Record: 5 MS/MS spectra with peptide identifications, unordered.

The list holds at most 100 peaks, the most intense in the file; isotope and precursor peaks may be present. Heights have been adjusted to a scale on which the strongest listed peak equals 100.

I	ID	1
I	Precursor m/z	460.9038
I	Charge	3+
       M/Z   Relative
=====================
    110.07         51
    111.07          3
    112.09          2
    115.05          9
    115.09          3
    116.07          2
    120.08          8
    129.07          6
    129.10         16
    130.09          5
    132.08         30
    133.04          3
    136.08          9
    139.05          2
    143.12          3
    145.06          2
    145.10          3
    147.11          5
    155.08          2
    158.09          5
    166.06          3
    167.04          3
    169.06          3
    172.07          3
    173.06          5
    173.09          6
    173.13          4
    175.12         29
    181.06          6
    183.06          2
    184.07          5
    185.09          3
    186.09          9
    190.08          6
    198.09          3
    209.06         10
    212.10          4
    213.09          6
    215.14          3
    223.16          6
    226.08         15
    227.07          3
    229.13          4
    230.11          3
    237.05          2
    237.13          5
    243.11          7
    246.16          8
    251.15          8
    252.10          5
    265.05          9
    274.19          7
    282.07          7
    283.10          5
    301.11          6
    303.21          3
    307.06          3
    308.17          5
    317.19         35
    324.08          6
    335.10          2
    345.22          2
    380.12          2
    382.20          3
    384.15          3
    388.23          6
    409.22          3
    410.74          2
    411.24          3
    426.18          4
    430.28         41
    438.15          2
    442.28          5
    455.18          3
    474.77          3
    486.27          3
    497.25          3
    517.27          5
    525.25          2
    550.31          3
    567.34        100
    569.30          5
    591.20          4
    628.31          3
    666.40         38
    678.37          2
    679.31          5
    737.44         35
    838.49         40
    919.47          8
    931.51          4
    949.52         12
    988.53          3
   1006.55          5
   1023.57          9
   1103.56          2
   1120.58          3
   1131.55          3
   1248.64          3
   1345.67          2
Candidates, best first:
#1 NQDGQTAVHIAAR (99%)
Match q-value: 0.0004 | Observed mass: 1379.690 Da
Annotation:
H immonium	110.07
H immonium M+1	111.07
R-NH3 immonium	112.09
internal-DG-CO	145.06
internal-TA-CO	145.10
internal-TA-H2O	155.08
y1-NH3	158.09
internal-DG	173.06
internal-TA	173.09
y1	175.12
internal-GQ	186.09
internal-QT-H2O	212.10
internal-HI-CO	223.16
b2-NH3	226.08
y2-NH3	229.13
internal-QT	230.11
internal-VH	237.13
b2	243.11
y2	246.16
internal-HI	251.15
internal-QDG	301.11
internal-AVH	308.17
y3	317.19
internal-TAVH	409.22
y8-H2O(2+)	410.74
y8-NH3(2+)	411.24
y4	430.28
y9-H2O(2+)	474.77
y5-NH3	550.31
y5	567.34
y6	666.40
y7	737.44
y8	838.49
y9-NH3	949.52
y10-NH3	1006.55
y10	1023.57
y11-H2O	1120.58
y12-H2O	1248.64

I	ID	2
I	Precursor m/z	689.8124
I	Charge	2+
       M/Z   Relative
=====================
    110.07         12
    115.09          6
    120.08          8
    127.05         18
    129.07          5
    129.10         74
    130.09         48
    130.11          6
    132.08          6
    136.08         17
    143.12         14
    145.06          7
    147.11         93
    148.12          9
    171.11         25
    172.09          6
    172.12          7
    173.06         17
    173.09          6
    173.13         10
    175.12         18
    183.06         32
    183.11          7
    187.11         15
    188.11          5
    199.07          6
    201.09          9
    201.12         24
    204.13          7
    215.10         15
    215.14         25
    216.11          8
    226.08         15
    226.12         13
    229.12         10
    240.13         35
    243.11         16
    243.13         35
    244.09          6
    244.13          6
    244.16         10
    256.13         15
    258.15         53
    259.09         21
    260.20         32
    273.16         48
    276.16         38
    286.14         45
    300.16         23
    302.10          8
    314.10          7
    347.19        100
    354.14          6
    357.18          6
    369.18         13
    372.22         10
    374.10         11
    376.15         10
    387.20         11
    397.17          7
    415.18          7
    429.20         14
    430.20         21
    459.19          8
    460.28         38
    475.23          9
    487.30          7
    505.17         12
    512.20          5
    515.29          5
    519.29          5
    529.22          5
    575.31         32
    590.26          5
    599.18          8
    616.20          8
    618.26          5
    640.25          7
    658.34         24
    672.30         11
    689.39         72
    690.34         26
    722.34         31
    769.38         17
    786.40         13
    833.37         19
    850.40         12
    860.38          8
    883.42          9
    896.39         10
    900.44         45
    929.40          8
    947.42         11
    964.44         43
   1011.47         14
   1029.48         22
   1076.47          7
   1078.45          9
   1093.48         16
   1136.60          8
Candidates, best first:
#1 GDLENQM[Oxidation]DIAEK (99%)
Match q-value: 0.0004 | Observed mass: 1377.610 Da
Annotation:
y1-H2O	129.10
y1-NH3	130.09
y1-H2O M+1	130.11
a2	145.06
y1	147.11
y1 M+1	148.12
b2	173.06
a3	258.15
y2	276.16
b3	286.14
internal-DIA	300.16
y3	347.19
internal-LEN	357.18
internal-M[Oxidation]DI	376.15
b4-H2O	397.17
b4	415.18
internal-DIAE	429.20
y4	460.28
internal-NQM[Oxidation]D	505.17
b5-NH3	512.20
b5	529.22
y5	575.31
y6-CH4SO	658.34
y6	722.34
y7-CH4SO	786.40
y7-NH3	833.37
y7	850.40
y8-CH4SO	900.44
y8-NH3	947.42
y8	964.44
y9-CH4SO	1029.48
y9-NH3	1076.47
y9	1093.48

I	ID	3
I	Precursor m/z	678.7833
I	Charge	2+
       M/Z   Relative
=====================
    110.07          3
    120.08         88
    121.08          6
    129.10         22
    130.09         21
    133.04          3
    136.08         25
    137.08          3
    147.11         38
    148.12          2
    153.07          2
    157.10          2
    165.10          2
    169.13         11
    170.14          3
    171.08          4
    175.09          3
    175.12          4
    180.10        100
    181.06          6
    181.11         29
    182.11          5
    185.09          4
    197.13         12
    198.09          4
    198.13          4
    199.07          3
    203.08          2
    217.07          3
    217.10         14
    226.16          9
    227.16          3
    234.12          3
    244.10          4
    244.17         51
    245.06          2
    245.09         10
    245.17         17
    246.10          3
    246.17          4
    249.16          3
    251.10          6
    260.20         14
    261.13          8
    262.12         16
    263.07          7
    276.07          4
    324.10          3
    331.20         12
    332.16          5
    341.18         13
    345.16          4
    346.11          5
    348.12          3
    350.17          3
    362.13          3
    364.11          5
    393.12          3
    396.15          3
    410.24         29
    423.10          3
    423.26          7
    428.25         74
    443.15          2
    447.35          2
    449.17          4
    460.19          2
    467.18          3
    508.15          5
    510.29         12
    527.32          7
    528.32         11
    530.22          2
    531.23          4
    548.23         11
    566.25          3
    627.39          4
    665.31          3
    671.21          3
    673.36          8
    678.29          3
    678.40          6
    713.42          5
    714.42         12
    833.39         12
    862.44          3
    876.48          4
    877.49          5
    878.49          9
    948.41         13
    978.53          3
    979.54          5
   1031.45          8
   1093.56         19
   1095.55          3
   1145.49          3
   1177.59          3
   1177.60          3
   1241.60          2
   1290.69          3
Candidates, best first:
#1 FNM[Oxidation]DC[Carbamidomethyl]YSYIK (99%)
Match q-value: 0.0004 | Observed mass: 1355.552 Da
Annotation:
F immonium	120.08
F immonium M+1	121.08
y1-H2O	129.10
y1-NH3	130.09
C(cam) immonium	133.04
Y immonium	136.08
Y immonium M+1	137.08
y1	147.11
y1 M+1	148.12
a2	234.12
b2-NH3	245.09
b2-NH3 M+1	246.10
y2	260.20
b2	262.12
b3-CH4SO	345.16
internal-M[Oxidation]DC[Carbamidomethyl]	423.10
y3	423.26
y4	510.29
y8(2+)	548.23
y5	673.36
y6	833.39
y7	948.41
y8-CH4SO	1031.45
y9-CH4SO	1145.49

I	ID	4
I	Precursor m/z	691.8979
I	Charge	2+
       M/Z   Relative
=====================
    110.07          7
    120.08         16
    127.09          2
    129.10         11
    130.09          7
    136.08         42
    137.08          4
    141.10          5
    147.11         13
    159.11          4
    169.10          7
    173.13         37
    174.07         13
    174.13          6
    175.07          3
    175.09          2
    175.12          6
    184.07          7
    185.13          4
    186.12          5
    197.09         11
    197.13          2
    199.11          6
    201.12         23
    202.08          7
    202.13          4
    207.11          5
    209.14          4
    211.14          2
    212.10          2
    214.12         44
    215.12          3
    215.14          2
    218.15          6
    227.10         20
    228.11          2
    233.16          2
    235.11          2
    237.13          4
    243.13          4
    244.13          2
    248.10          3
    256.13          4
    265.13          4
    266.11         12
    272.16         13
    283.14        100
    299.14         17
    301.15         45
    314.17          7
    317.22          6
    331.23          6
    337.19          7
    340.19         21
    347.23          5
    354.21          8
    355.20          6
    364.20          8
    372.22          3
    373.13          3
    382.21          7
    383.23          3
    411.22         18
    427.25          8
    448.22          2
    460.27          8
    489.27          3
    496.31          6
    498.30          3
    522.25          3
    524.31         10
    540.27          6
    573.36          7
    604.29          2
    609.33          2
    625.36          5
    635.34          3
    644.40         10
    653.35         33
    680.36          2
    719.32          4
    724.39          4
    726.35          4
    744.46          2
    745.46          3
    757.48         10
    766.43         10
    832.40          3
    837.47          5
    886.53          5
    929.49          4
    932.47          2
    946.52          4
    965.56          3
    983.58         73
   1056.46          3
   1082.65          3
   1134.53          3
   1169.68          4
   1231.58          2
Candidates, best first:
#1 VNSVPEIALEIAK (99%)
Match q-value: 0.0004 | Observed mass: 1381.781 Da
Annotation:
y1-H2O	129.10
y1-NH3	130.09
y1	147.11
internal-NS-H2O	184.07
internal-IA	185.13
a2	186.12
b2-NH3	197.09
internal-VP	197.13
internal-PE-CO	199.11
y2-NH3	201.12
internal-NS	202.08
y2-NH3 M+1	202.13
b2	214.12
b2 M+1	215.12
internal-EI-CO	215.14
y2	218.15
internal-PE	227.10
internal-PE M+1	228.11
internal-EI	243.13
b3-H2O	283.14
b3	301.15
internal-EIA	314.17
y3	331.23
internal-PEI	340.19
b4-H2O	382.21
internal-PEIA	411.22
internal-EIAL	427.25
y4	460.27
internal-PEIAL	524.31
y5	573.36
y6	644.40
internal-PEIALE	653.35
y7	757.48
y8	886.53
y9-H2O	965.56
y9	983.58
y10	1082.65
y11	1169.68

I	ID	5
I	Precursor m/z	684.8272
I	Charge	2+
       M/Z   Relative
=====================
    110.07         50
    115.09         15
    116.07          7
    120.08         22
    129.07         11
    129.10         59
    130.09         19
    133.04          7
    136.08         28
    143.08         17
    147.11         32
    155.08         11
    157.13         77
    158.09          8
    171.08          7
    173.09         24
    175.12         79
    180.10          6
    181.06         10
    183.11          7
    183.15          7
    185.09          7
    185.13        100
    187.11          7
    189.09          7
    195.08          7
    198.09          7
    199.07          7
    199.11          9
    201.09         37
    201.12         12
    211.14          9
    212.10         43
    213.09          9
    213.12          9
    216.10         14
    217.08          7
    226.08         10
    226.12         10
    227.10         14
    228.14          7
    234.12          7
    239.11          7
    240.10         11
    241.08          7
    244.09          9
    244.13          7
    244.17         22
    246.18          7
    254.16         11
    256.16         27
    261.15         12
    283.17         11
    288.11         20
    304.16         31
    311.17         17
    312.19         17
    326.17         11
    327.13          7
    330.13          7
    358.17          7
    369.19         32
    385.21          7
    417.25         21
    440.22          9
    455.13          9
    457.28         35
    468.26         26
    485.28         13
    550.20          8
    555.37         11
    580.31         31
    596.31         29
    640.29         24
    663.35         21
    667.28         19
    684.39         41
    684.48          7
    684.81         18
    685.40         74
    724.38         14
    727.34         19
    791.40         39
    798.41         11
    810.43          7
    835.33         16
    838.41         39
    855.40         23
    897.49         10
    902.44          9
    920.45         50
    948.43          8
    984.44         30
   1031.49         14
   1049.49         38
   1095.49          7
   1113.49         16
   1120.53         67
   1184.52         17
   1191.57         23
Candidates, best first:
#1 LAAEEQM[Oxidation]YLER (99%)
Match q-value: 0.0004 | Observed mass: 1367.640 Da
Annotation:
Y immonium	136.08
a2	157.13
y1-NH3	158.09
y1	175.12
b2	185.13
b3	256.16
y2	304.16
internal-AEE	330.13
b4	385.21
y3	417.25
y4	580.31
y5-CH4SO	663.35
y5	727.34
y6-CH4SO	791.40
y6	855.40
y7-CH4SO	920.45
y7	984.44
y8-CH4SO	1049.49
y8	1113.49
y9-CH4SO	1120.53
y9	1184.52
y10-CH4SO	1191.57

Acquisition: Species in the dataset: Spodoptera frugiperda and Trichoplusia ni. The digestion used trypsin. Multiply charged fragments may be listed at their singly charged m/z, since the data were charge-deconvoluted.